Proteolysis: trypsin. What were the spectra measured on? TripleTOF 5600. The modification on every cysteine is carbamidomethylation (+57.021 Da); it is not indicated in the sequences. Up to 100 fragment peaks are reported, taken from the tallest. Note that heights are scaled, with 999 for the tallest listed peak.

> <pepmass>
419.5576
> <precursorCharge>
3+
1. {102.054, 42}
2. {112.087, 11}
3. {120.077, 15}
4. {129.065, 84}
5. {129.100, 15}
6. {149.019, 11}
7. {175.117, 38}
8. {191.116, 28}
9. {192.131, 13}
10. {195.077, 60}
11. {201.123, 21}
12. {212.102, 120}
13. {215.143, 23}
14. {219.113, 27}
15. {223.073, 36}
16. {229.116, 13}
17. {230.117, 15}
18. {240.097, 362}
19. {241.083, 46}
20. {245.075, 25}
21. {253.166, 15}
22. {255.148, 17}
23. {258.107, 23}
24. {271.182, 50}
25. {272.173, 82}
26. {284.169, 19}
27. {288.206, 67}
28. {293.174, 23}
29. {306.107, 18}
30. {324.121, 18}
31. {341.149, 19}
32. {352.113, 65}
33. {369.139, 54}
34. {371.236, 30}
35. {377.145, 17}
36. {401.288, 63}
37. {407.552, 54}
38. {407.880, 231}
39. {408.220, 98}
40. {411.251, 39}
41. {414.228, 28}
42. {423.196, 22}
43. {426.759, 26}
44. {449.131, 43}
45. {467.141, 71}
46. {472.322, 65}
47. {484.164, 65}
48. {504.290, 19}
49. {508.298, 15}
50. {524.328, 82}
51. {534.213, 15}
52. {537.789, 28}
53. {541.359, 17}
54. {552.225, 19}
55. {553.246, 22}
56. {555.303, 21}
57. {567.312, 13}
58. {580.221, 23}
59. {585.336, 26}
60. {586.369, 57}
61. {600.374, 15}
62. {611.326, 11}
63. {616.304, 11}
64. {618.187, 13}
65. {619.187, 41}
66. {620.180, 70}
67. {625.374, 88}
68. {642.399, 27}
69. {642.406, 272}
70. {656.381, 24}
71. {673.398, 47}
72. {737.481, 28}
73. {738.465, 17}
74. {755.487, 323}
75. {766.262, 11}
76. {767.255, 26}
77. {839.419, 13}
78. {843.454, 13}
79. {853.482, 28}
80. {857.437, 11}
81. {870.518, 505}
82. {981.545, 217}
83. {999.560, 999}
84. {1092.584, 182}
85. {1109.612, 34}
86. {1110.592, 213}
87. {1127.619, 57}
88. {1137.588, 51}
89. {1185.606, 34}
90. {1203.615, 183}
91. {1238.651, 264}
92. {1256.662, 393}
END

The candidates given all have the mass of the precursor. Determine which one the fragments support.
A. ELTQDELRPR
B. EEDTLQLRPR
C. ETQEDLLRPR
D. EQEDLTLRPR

D, i.e. EQEDLTLRPR.

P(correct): 0.99
Matched peaks: 175.117 y1+, 272.173 y2+, 541.359 y4+, 271.182 y4++, 642.406 y5+, 755.487 y6+, 870.518 y7+, 999.560 y8+, 1127.619 y9+, 258.107 b2+, 255.148 y2-NH3+, 411.251 y3-NH3+, 524.328 y4-NH3+, 625.374 y5-NH3+, 737.481 y6-H2O+, 738.465 y6-NH3+, 853.482 y7-NH3+, 426.759 y7-H2O++, 981.545 y8-H2O+, 1109.612 y9-H2O+, 1110.592 y9-NH3+, 555.303 y9-H2O++, 240.097 b2-H2O+, 241.083 b2-NH3+, 369.139 b3-H2O+, 484.164 b4-H2O+, 102.054 a1+, 230.117 a2+, 1256.662 precursor+, 112.087 R-NH3 immonium